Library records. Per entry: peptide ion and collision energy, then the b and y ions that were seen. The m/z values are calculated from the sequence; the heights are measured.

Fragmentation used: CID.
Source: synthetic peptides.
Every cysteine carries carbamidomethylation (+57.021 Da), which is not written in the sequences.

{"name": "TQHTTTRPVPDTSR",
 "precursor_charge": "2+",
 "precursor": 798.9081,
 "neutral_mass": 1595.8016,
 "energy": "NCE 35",
 "Mz": [363.199, 367.172, 468.220, 478.226, 514.778, 565.302, 569.268, 575.278, 615.826, 617.812, 668.336, 670.315, 674.347, 684.355, 711.852, 748.384, 771.400, 826.417, 1022.538, 1119.591, 1129.596, 1230.644, 1234.617, 1422.697],
 "rel": [580, 30, 20, 10, 20, 30, 20, 110, 20, 30, 20, 20, 20, 100, 30, 50, 310, 70, 130, 10, 10, 10, 1000, 30],
 "ion": ["y3", "b3", "b4", "y4", "y9²⁺", "y10²⁺", "b5", "y5", "y11²⁺", "b11²⁺", "b12²⁺", "b6", "y6", "y12²⁺", "b13²⁺", "y13²⁺", "y7", "b7", "b9", "b10", "y10", "y11", "b11", "b13"]}

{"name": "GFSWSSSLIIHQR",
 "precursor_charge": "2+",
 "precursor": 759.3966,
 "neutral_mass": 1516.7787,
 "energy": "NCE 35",
 "Mz": [292.129, 303.178, 433.764, 440.236, 477.280, 478.208, 520.796, 553.320, 565.241, 613.836, 652.273, 657.352, 666.405, 730.886, 739.305, 779.489, 852.389, 866.521, 953.553, 965.473, 1040.585, 1078.557, 1215.616, 1226.664, 1313.696, 1343.674],
 "rel": [40, 170, 30, 790, 40, 20, 120, 1000, 50, 360, 50, 640, 630, 130, 40, 290, 60, 420, 590, 130, 780, 120, 330, 90, 60, 120],
 "ion": ["b3", "y2", "y7²⁺", "y3", "y8²⁺", "b4", "y9²⁺", "y4", "b5", "y10²⁺", "b6", "y11²⁺", "y5", "y12²⁺", "b7", "y6", "b8", "y7", "y8", "b9", "y9", "b10", "b11", "y10", "y11", "b12"]}

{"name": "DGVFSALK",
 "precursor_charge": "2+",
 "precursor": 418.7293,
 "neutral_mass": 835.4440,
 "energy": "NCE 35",
 "Mz": [147.113, 173.056, 260.197, 272.124, 283.171, 331.234, 332.705, 361.216, 506.225, 565.334, 664.403, 690.346],
 "rel": [40, 60, 50, 340, 10, 30, 60, 10, 20, 1000, 70, 30],
 "ion": ["y1", "b2", "y2", "b3", "y5²⁺", "y3", "y6²⁺", "y7²⁺", "b5", "y5", "y6", "b7"]}

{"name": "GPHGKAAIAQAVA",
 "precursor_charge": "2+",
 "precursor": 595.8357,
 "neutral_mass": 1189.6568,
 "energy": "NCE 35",
 "Mz": [274.651, 292.140, 388.219, 402.230, 450.269, 459.256, 466.259, 477.257, 501.778, 518.799, 548.294, 551.312, 567.325, 572.340, 619.331, 732.415, 803.452, 899.531, 931.511, 1002.548],
 "rel": [20, 20, 20, 20, 10, 40, 110, 20, 510, 460, 20, 1000, 30, 20, 50, 140, 80, 40, 40, 20],
 "ion": ["b6²⁺", "b3", "y4", "b9²⁺", "y10²⁺", "y5", "b10²⁺", "b5", "b11²⁺", "y11²⁺", "b6", "b12²⁺", "y12²⁺", "y6", "b7", "b8", "b9", "y10", "b10", "b11"]}

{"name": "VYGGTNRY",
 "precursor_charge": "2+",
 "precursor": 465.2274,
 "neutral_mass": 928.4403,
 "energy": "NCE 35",
 "Mz": [182.081, 263.139, 320.160, 374.690, 415.693, 452.225, 610.294, 667.316, 748.374, 830.379],
 "rel": [54, 324, 54, 81, 81, 27, 54, 1000, 27, 54],
 "ion": ["y1", "b2", "b3", "b7²⁺", "y7²⁺", "y3", "y5", "y6", "b7", "y7"]}

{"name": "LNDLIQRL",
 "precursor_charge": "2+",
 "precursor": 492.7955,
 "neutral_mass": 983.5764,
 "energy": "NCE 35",
 "Mz": [228.134, 288.203, 343.161, 379.232, 416.262, 427.248, 436.253, 456.245, 529.346, 569.329, 642.430, 697.388, 757.457, 853.489, 871.500],
 "rel": [250, 308, 404, 19, 1000, 654, 115, 404, 961, 269, 308, 154, 711, 77, 96],
 "ion": ["b2", "y2", "b3", "y6²⁺", "y3", "b7²⁺", "y7²⁺", "b4", "y4", "b5", "y5", "b6", "y6", "b7", "y7"]}

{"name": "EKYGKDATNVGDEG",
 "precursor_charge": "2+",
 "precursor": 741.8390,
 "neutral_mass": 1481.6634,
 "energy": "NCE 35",
 "Mz": [258.145, 320.109, 377.130, 396.698, 421.208, 476.199, 478.230, 503.228, 531.739, 553.777, 582.288, 590.242, 606.325, 613.270, 639.802, 677.318, 691.289, 704.323, 721.352, 762.326, 792.389, 877.353, 893.436, 1005.448, 1007.479, 1062.470, 1106.548, 1163.569, 1225.533, 1278.596],
 "rel": [54, 54, 108, 27, 135, 351, 54, 27, 54, 81, 27, 162, 81, 54, 1000, 351, 135, 622, 108, 108, 108, 54, 108, 54, 162, 243, 406, 54, 406, 108],
 "ion": ["b2", "y3", "y4", "b7²⁺", "b3", "y5", "b4", "y10²⁺", "y11²⁺", "b10²⁺", "b11²⁺", "y6", "b5", "y12²⁺", "b12²⁺", "y13²⁺", "y7", "b13²⁺", "b6", "y8", "b7", "y9", "b8", "y10", "b9", "y11", "b10", "b11", "y12", "b12"]}

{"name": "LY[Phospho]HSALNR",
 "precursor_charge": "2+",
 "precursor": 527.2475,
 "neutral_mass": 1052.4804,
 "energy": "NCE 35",
 "Mz": [175.119, 289.162, 349.191, 357.121, 402.246, 470.705, 473.283, 494.180, 560.315, 581.212, 652.249, 697.374, 765.333, 879.376, 940.404],
 "rel": [80, 180, 810, 440, 280, 520, 400, 440, 850, 120, 140, 1000, 190, 130, 20],
 "ion": ["y1", "y2", "y6²⁺", "b2", "y3", "y7²⁺", "y4", "b3", "y5", "b4", "b5", "y6", "b6", "b7", "y7"]}

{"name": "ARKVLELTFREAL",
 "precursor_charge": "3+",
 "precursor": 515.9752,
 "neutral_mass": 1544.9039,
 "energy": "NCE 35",
 "Mz": [203.139, 228.146, 244.645, 284.700, 318.179, 332.182, 349.221, 356.240, 368.703, 405.763, 425.245, 455.309, 456.287, 488.283, 489.766, 529.821, 546.308, 568.393, 595.843, 607.872, 635.351, 659.890, 672.393, 697.436, 707.912, 736.399, 810.520, 849.483, 978.525],
 "rel": [41, 82, 20, 61, 41, 20, 143, 102, 163, 592, 347, 184, 327, 367, 143, 82, 41, 265, 265, 102, 857, 1000, 592, 286, 939, 878, 102, 286, 61],
 "ion": ["y2", "b2", "y4²⁺", "b5²⁺", "y5²⁺", "y3", "b6²⁺", "b3", "y6²⁺", "b7²⁺", "y7²⁺", "b4", "b8²⁺", "y4", "y8²⁺", "b9²⁺", "y9²⁺", "b5", "y10²⁺", "b10²⁺", "y5", "y11²⁺", "b11²⁺", "b6", "b12²⁺", "y6", "b7", "y7", "y8"]}

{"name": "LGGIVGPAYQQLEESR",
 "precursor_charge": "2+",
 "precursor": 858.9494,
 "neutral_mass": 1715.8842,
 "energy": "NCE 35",
 "Mz": [262.151, 341.218, 391.194, 440.287, 497.308, 520.236, 594.361, 610.799, 633.320, 639.310, 665.398, 688.844, 745.386, 761.379, 773.897, 802.407, 828.461, 889.437, 956.520, 1052.501, 1084.579, 1123.538, 1197.663, 1220.591, 1277.612, 1326.705, 1376.680, 1455.748, 1542.780],
 "rel": [20, 40, 50, 100, 70, 60, 10, 80, 50, 120, 50, 370, 50, 80, 70, 40, 100, 150, 30, 140, 40, 40, 50, 560, 1000, 50, 190, 30, 20],
 "ion": ["y2", "b4", "y3", "b5", "b6", "y4", "b7", "y10²⁺", "y5", "y11²⁺", "b8", "y12²⁺", "y13²⁺", "y6", "y14²⁺", "y15²⁺", "b9", "y7", "b10", "y8", "b11", "y9", "b12", "y10", "y11", "b13", "y12", "b14", "b15"]}

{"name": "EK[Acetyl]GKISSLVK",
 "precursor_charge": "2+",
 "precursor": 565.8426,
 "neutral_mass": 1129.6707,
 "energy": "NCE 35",
 "Mz": [246.181, 267.168, 300.155, 323.710, 343.198, 357.177, 359.265, 386.714, 387.758, 416.269, 443.256, 446.297, 485.272, 492.790, 501.321, 533.329, 598.356, 646.413, 685.388, 772.420, 774.508, 831.530, 885.504, 984.572, 1001.635],
 "rel": [120, 10, 170, 20, 40, 50, 60, 30, 30, 90, 60, 120, 70, 80, 500, 530, 80, 520, 190, 30, 120, 1000, 140, 430, 30],
 "ion": ["y2", "y5²⁺", "b2", "y6²⁺", "b6²⁺", "b3", "y3", "b7²⁺", "y7²⁺", "y8²⁺", "b8²⁺", "y4", "b4", "b9²⁺", "y9²⁺", "y5", "b5", "y6", "b6", "b7", "y7", "y8", "b8", "b9", "y9"]}

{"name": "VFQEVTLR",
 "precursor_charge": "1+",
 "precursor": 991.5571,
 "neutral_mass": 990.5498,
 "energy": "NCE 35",
 "Mz": [288.203, 375.203, 389.251, 488.319, 504.245, 603.314, 617.362, 704.361, 745.420, 817.445, 892.489],
 "rel": [30, 140, 120, 1000, 610, 280, 140, 110, 120, 110, 70],
 "ion": ["y2", "b3", "y3", "y4", "b4", "b5", "y5", "b6", "y6", "b7", "y7"]}